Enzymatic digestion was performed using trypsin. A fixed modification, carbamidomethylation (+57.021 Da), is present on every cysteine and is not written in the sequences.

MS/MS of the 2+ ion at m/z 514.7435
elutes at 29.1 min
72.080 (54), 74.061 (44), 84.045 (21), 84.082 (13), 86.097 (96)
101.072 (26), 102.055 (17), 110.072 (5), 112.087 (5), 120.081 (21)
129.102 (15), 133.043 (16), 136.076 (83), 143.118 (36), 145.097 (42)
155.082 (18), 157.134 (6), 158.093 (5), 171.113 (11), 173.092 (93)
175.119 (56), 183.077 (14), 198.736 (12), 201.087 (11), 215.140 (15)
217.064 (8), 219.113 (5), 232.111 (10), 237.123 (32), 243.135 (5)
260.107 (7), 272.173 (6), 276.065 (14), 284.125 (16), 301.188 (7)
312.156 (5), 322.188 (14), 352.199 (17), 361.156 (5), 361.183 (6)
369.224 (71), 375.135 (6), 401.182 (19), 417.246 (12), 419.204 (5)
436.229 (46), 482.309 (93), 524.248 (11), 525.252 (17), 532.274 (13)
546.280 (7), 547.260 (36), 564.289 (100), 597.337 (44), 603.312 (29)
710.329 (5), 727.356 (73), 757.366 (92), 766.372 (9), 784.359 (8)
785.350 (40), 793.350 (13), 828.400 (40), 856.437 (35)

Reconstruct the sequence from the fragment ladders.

The neutral mass of the precursor (m/z 514.7435, 2+) is 1027.472 Da.

y series, read from the C-terminus, beginning at water plus a proton (19.018):
y1 175.119: +156.101 = R
y2 322.188: +147.069 = F
y3 436.229: +114.041 = N
y4 564.289: +128.060 = Q
y5 727.356: +163.067 = Y
y6 828.400: +101.044 = T
Intact peptide (MH+) less the final y ion: 200.08 = tentatively A + E, order unknown

The steps fix <200.08>TYQNFR, where a mass stands for residues that they leave open.

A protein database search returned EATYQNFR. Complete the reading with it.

200.08 = EA (calculated 200.080)
The whole peptide comes to 1027.472 Da, against 1027.472 measured.

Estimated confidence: 99%
Explained peaks:
175.119,y1
322.188,y2
436.229,y3
564.289,y4
727.356,y5
828.400,y6
201.087,b2
158.093,y1-NH3
419.204,y3-NH3
546.280,y4-H2O
547.260,y4-NH3
710.329,y5-NH3
183.077,b2-H2O
284.125,b3-H2O
102.055,a1
173.092,a2
74.061,immonium T
84.045,immonium E-H2O
101.072,immonium Q
112.087,immonium R-NH3
120.081,immonium F
136.076,immonium Y
Looks chimeric with: TAVCDIPPR (2+), giving y2 272.173, y3 369.224, y4 482.309, y5 597.337, y6 757.366, y7 856.437